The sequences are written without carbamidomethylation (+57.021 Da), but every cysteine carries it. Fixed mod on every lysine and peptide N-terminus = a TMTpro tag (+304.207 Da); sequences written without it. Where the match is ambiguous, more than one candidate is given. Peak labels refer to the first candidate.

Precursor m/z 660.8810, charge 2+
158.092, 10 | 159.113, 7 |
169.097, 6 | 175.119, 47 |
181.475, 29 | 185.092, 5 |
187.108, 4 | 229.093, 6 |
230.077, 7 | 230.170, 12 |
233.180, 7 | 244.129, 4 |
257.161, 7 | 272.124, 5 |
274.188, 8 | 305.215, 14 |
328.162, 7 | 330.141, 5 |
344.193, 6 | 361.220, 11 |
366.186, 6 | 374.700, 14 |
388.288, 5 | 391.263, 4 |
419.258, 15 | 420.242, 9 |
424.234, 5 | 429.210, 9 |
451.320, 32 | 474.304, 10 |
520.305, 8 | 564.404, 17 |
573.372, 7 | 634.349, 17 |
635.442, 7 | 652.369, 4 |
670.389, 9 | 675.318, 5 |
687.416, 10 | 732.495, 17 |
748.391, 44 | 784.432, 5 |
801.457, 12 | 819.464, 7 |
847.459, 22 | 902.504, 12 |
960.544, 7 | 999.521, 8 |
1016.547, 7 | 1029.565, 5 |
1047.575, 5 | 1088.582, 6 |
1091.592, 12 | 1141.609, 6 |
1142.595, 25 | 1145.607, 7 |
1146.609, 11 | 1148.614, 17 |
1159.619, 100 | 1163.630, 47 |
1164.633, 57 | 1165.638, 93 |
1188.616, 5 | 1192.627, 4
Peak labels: y1+ (175.119); b4+ (748.391); b5+ (847.459); b3+ (634.349); b1+ (419.258); intact tag (305.215); y8+ (902.504); y7+ (801.457); y3+ (361.220); y6+ (687.416); y4+ (474.304); y1-NH3+ (158.092); int. TNNV (429.210); y6-NH3+ (670.389); b2+ (520.305); y2+ (274.188); y5+ (573.372); int. NNV (328.162); a5+ (819.464); y2-NH3+ (257.161); b6+ (960.544); y3-NH3+ (344.193); y7-NH3+ (784.432); b7-H2O+ (1029.565); int. TNN (330.141); b7+ (1047.575); a1+ (391.263); p-NH3++ (652.369)
Matches: {"NTNNVISVR": "99%"}
Mods: only the fixed ones
Share of listed intensity explained: 35%
Organism: Mus musculus
Measured neutral mass: 1319.747 Da
Order not fixed by the main ion series: none

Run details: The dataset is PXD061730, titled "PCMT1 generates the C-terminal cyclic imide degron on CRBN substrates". Species in the dataset: Homo sapiens and Mus musculus. Sample details: run type: fraction series; material: hippocampus; tmt channels: wild type and Crbn knockout mice (4 each); fraction: 7. Digested with trypsin. The peptide ions were fragmented by HCD; the mass spectrometer was Orbitrap Eclipse.